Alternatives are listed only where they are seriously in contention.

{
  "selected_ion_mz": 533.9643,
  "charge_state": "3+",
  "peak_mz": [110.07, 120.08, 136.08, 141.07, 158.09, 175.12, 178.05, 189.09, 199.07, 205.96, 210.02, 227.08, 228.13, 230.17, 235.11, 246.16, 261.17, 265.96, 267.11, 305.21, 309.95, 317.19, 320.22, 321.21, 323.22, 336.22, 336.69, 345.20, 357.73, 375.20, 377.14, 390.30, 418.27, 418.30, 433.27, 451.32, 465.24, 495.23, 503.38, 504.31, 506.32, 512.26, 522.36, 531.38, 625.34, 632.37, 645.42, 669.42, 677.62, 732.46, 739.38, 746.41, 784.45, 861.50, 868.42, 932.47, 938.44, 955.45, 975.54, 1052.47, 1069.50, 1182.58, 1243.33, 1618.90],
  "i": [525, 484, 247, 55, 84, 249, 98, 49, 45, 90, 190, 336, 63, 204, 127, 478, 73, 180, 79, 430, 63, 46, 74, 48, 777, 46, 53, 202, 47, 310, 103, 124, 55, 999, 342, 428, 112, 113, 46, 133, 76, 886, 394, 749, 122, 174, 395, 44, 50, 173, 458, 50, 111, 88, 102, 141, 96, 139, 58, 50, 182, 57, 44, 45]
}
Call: (tmtpro)-LLNSENLHEAR
ID confidence: secure, 99%
Other possibilities: none
Chemical formula: C62[13C]7H115N19[15N]2O22
Matched intensity: 55%
Backbone bonds with an ion: 10 of 10
Neutral mass: 1598.871 Da
Ion assignments:
b1: 418.30
y4: 512.26
b2: 531.38
imm(H): 110.07
y2: 246.16
y6: 739.38
whole tag: 305.21
b3: 645.42
y3: 375.20
y1: 175.12
y9: 1069.50
b4: 732.46
y8: 955.45
a1: 390.30
y5: 625.34
y4-17: 495.23
y7: 868.42
y8-17: 938.44
b5: 861.50
y1-17: 158.09
int(HE): 267.11
int(LN): 228.13
b6: 975.54
y10: 1182.58
y9-17: 1052.47
a2: 503.38

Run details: Protease used: trypsin. The mass spectrometer used for acquisition was Orbitrap Exploris 480. Fragment peaks have been charge-reduced to 1+ wherever their charge could be determined.